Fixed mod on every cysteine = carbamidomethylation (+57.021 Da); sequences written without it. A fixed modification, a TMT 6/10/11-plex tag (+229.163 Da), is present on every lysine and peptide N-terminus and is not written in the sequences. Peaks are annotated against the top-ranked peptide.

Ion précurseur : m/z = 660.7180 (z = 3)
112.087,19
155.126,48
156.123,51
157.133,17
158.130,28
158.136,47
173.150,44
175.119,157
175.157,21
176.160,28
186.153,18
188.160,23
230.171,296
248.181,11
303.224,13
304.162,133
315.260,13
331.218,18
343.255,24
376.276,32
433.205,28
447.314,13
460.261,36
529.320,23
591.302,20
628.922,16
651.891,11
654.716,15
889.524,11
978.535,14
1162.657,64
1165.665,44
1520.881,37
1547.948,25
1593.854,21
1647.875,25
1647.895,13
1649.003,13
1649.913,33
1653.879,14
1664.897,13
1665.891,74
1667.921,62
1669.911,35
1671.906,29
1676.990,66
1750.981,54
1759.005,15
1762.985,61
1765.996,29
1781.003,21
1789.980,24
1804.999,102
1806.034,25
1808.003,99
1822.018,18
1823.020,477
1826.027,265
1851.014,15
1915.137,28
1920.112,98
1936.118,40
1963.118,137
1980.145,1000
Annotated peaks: 175.119 [y1 +R] | 304.162 [y2 +E] | 433.205 [y3 +E] | 1520.881 [y8] | 331.218 [b1 +T] | 460.261 [b2 +E] | 591.302 [b3 +M] | 1547.948 [b7] | 1676.990 [b8 +E] | 1806.034 [b9 +E] | 303.224 [a1] | 1649.003 [a8] | 654.716 [precursor-H2O^3] | 1980.145 [precursor] | 112.087 [imm R-NH3] | 230.171 [cleaved tag]
Putative peptide: TEMIKKEEER - 0.90
Theoretical neutral mass: 1979.1330 Da; Precursor error: -0.4 ppm; Intensity explained: 44%; Protein: RNA polymerase-associated protein LEO1 (LEO1, Q8WVC0); Organism: Homo sapiens; Neutral mass: 1979.132 Da; Order not shown by the fragments: I4-E7

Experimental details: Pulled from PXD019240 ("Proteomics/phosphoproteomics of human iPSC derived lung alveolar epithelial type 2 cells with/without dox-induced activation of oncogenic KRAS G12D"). Species sampled: Homo sapiens. Conditions of this sample: strain: iPSC line with NKX2-1 GFP and SFTPC tdTomato reporters; material: iPSC-derived alveolar epithelial type 2 cells; genotype: doxycycline-inducible KRAS G12D in AAVS1; extract: whole proteome; tmt mix: doxycycline vs vehicle. The peptides result from digestion with trypsin. Instrument for these spectra: Q Exactive HF-X. The software merged each recognised isotope cluster into one peak at charge 1.